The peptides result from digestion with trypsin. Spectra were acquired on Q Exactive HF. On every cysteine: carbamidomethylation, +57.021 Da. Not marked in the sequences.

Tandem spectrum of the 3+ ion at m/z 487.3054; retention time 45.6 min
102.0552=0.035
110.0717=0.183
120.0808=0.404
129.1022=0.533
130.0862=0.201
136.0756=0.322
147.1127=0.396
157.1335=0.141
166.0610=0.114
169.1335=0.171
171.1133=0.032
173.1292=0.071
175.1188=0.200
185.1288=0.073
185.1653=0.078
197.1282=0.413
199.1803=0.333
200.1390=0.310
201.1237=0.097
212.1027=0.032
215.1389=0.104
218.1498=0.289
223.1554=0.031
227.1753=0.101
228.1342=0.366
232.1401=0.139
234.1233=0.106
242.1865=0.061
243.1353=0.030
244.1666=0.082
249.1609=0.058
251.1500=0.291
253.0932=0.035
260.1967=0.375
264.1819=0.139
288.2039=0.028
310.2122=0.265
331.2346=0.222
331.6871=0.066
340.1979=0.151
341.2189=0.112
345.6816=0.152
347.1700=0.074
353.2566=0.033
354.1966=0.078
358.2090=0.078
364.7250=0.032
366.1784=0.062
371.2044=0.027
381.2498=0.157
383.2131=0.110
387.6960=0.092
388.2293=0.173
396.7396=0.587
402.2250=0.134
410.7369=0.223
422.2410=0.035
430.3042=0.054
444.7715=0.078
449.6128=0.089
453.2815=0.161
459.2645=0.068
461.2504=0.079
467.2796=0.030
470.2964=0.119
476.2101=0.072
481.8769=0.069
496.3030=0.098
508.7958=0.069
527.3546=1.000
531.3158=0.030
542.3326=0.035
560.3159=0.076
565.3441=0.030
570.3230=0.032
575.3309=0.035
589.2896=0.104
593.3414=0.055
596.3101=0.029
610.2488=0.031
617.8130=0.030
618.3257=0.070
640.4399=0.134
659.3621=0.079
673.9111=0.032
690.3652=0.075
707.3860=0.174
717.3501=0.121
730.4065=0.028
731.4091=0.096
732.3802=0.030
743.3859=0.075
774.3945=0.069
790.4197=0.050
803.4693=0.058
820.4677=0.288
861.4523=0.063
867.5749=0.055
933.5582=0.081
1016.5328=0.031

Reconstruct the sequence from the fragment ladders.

Neutral precursor mass: 1458.894 Da, from m/z 487.3054 at charge 3+.

Reading the y ions from the C-terminus, with water plus a proton (19.018) as the start:
y1 147.1127: +128.0949 = K
y2 218.1498: +71.0371 = A
y3 331.2346: +113.0848 = L/I
y4 430.3042: +99.0696 = V
y5 527.3546: +97.0504 = P
y6 640.4399: +113.0853 = L/I
y8 867.5749: +227.1350 = perhaps A + R, or L/I + N, or Q + V (order unknown)
Remaining mass between the last y ion and MH+: 592.33 = a gap, not read here

Take a proton (1.007) as the start and read the b series from the N-terminus:
b2 251.1500: +250.1427 = perhaps H + L/I (order unknown)
b3 366.1784: +115.0284 = D
b5 593.3414: +227.1630 = perhaps K + V (order unknown)
b6 707.3860: +114.0446 = N
b7 820.4677: +113.0817 = L/I
b8 933.5582: +113.0905 = L/I

Sequence with mass gaps: {250.1427}D{227.1630}NLLPVLAK. Each L may be isoleucine.

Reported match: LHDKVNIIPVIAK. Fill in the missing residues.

Gap 250.1427 -> LH (250.143)
Gap 227.1630 -> KV (227.163)
Peptide mass: 1458.892 Da (calculated).

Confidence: 99%
Interpreted peaks: [(147.1127, "y1 +K"), (218.1498, "y2 +A"), (331.2346, "y3 +I"), (430.3042, "y4 +V"), (527.3546, "y5 +P"), (264.1819, "y5++"), (640.4399, "y6 +I"), (867.5749, "y8 +NI"), (673.9111, "y12++"), (449.6128, "y12+++"), (251.1500, "b2 +LH"), (366.1784, "b3 +D"), (593.3414, "b5 +KV"), (707.3860, "b6 +N"), (354.1966, "b6++"), (820.4677, "b7 +I"), (410.7369, "b7++"), (933.5582, "b8 +I"), (467.2796, "b8++"), (565.3441, "b10++ +PV"), (129.1022, "y1-H2O"), (130.0862, "y1-NH3"), (200.1390, "y2-H2O"), (201.1237, "y2-NH3"), (575.3309, "b5-H2O"), (690.3652, "b6-NH3"), (345.6816, "b6-NH3++"), (402.2250, "b7-NH3++"), (223.1554, "a2"), (310.2122, "IPV internal"), (341.2189, "NII internal"), (381.2498, "PVIA internal"), (110.0717, "H immonium")]